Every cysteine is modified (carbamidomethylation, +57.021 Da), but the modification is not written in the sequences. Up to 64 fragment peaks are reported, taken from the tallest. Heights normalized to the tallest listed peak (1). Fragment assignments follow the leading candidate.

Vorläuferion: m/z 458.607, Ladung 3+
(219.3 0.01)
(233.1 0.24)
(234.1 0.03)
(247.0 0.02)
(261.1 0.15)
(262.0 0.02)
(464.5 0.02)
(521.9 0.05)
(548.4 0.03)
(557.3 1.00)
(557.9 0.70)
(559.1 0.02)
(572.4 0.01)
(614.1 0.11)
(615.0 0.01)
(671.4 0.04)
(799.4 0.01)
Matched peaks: 521.9 -> y9^2, 557.3 -> y10^2 +A, 614.1 -> y11^2 +L, 261.1 -> b2 +FL, 548.4 -> y10-H2O^2, 233.1 -> a2
Peptide call: FLADKPELLVTK, probability 0.90
Modified residues: none
Calculated mass: 1372.7966 Da
Cleavages seen: 3 of 11
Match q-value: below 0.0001
From protein: Large ribosomal subunit protein uL13 (rplM, A0AAC9W2N6)
Residues: 95-106

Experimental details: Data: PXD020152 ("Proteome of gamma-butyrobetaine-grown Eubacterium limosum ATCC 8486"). Source species: Eubacterium limosum. Sample conditions: strain: ATCC 8486; genome: CP019962.1; material: cells; treatment: gamma-butyrobetaine as growth substrate; dose: 50 mM; medium: defined anaerobic low salt medium. Protein cleavage by trypsin. Data acquired on Orbitrap Fusion. Expect fragment mass errors of up to 0.5 m/z.